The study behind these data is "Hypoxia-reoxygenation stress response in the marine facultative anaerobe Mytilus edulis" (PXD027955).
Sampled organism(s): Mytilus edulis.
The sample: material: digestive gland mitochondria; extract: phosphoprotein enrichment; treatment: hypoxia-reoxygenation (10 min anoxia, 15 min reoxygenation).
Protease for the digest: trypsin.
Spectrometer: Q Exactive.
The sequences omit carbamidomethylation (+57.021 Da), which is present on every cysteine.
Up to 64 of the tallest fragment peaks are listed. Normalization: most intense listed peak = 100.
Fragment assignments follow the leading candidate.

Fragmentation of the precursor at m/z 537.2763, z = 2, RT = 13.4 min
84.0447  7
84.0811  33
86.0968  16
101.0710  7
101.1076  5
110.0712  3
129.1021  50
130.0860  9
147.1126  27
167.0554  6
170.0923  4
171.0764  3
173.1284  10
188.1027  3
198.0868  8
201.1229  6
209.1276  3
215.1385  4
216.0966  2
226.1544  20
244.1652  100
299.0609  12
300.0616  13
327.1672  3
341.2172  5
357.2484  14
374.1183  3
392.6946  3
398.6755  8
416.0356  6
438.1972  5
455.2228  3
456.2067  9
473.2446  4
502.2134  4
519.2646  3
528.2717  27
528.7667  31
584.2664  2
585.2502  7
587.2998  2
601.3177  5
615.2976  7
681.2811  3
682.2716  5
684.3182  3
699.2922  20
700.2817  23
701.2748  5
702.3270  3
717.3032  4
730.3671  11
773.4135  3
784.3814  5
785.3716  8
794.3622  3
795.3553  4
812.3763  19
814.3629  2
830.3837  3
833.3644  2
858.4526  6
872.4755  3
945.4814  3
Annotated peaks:
m/z 147.11: y1 +K
m/z 244.17: y2 +P
m/z 357.25: y3 +I
m/z 601.32: y5 +ED
m/z 730.37: y6 +E
m/z 858.45: y7 +K
m/z 945.48: y8 +S
m/z 216.10: b2 +QS
m/z 717.30: b6
m/z 830.38: b7 +I
m/z 129.10: y1-H2O
m/z 130.09: y1-NH3
m/z 226.15: y2-H2O
m/z 198.09: b2-H2O
m/z 327.17: b3-NH3
m/z 455.22: b4-H2O
m/z 456.21: b4-NH3
m/z 584.27: b5-H2O
m/z 585.25: b5-NH3
m/z 699.29: b6-H2O
m/z 700.28: b6-NH3
m/z 812.38: b7-H2O
m/z 101.07: a1
m/z 188.10: a2
m/z 528.27: prec-H2O^2
m/z 528.77: prec-NH3^2
m/z 374.12: int EED
m/z 502.21: int KEED
m/z 84.04: imm(E-H2O)
m/z 84.08: imm(K-NH3)
m/z 86.10: imm(L/I)
m/z 101.11: imm(K)
Proposed sequence: QSKEEDIPK
Est. probability: 99%
PTMs: none
Theoretical neutral mass: 1072.5401 Da
Precursor error: -1.9 ppm
Cleavages seen: 7 of 8
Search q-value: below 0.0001
Protein match: Thioredoxin-related transmembrane protein 1,Thioredoxin-related transmembrane protein 4 (MEDL_69172, A0A8S3VL69)
Organism: Mytilus edulis
Observed mass: 1072.538 Da
Stretches of unproven order: E5-D6